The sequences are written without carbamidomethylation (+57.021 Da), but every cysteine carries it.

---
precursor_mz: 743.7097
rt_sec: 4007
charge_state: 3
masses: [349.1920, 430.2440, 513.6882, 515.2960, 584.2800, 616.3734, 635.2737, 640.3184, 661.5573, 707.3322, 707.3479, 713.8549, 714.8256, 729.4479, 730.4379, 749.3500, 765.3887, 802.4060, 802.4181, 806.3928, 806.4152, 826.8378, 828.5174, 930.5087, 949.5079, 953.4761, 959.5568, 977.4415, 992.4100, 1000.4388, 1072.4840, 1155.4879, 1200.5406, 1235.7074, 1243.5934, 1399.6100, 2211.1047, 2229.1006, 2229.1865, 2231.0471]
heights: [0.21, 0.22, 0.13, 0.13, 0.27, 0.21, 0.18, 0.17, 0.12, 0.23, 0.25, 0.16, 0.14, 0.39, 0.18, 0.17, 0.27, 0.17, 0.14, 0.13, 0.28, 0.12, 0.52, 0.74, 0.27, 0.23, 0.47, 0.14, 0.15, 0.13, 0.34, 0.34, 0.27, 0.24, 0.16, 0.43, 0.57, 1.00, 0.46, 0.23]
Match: M(+15.99)KVTVVGAGAVGASCAEYIAMK (low)
Neutral mass: 2228.107 Da
Peaks accounted for:
349.1920 → y3
430.2440 → b9^2+
515.2960 → b11^2+
930.5087 → b10
1072.4840 → y9
1200.5406 → y11
Likely co-fragmented peptide: QSHGLELIASENFVSENVMK/3 at m/z 744.70, with b7 765.3887, y7 806.4152, b9 949.5079, y8 953.4761

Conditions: Sample origin: Chryseobacterium nematophagum. Sample details: material: culture supernatant (secreted proteins); time: overnight culture; extract: TCA precipitation. Proteolysis: trypsin. Instrument of acquisition: timsTOF HT.